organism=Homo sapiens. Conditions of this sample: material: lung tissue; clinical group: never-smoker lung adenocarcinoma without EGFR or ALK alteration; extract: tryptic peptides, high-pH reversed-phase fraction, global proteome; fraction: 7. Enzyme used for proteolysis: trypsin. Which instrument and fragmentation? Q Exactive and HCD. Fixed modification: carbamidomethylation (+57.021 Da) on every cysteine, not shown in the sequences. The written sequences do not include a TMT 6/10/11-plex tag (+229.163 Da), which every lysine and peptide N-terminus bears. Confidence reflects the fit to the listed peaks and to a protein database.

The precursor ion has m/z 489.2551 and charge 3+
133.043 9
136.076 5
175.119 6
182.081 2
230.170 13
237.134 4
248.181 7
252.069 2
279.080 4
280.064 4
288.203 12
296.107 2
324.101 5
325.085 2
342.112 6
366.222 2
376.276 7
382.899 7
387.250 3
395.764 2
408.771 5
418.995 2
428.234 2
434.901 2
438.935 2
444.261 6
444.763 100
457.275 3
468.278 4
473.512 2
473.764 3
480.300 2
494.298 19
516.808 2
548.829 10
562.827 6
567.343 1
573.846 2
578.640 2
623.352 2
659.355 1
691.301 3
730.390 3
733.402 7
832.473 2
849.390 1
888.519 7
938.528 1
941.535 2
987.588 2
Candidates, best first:
- GKEDVHCY	0.98
Mods: only the fixed ones
Chemical formula: C58[13C]8H102N14[15N]2O19S
Theoretical neutral mass: 1464.7437 Da
Mass error: -0.2 ppm
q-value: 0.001
Organism: Homo sapiens
Neutral mass: 1464.743 Da
Peptide ends: one end was not made by the enzyme
Stretches of unproven order: G1-E3
Fragment ions: y1 = 182.081, y2 = 342.112, b3^2 = 387.250, b4 = 888.519, b4^2 = 444.763, b5 = 987.588, b5^2 = 494.298, b6^2 = 562.827, y2-H2O = 324.101, VH internal = 237.134, C(cam) immonium = 133.043, Y immonium = 136.076, whole tag = 230.170